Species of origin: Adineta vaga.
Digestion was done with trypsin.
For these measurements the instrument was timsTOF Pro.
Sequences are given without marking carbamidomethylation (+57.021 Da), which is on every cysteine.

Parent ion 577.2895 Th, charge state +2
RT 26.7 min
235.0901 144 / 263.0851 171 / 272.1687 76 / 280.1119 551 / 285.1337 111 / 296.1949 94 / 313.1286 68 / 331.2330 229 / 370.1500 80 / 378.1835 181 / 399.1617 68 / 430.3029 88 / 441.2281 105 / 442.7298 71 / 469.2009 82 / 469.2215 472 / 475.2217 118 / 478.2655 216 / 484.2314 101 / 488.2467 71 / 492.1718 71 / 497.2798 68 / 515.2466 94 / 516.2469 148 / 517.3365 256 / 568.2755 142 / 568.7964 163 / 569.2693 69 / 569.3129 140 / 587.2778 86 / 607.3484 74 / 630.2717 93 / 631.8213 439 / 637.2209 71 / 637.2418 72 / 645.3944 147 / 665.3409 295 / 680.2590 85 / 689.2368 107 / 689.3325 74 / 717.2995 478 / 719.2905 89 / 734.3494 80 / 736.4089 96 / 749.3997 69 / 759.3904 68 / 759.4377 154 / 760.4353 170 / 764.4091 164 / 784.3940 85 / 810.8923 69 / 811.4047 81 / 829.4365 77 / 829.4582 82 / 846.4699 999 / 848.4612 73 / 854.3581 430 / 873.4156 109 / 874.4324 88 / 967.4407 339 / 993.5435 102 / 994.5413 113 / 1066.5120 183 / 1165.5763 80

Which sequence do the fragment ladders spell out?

A neutral mass of 1152.564 Da follows from the precursor at m/z 577.2895 with charge 2+.

y ions in order from the C-terminus, measured from water plus a proton (19.018):
y? 331.2330: +312.2152 = a mass that would fit R + R
y? 430.3029: +99.0699 = V
y? 517.3365: +87.0336 = S
y? 645.3944: +128.0579 = Q
y? 759.4377: +114.0433 = N
y? 846.4699: +87.0322 = S
y? 993.5435: +147.0736 = F
Remaining mass between the last y ion and MH+: 160.03 = C(+57.02)

Partial sequence: CFSNQSV{312.2152}.

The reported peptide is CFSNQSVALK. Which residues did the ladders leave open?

The gap of 312.2152 is ALK, calculated 312.216.
The peptide's calculated mass is 1152.560 Da.

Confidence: very high
Fragment assignments: 280.1119 (a2); 331.2330 (y3); 430.3029 (y4); 517.3365 (y5); 637.2418 (b5); 645.3944 (y6); 759.4377 (y7); 829.4365 (y8-NH3); 846.4699 (y8); 993.5435 (y9); 994.5413 (y9 isotope)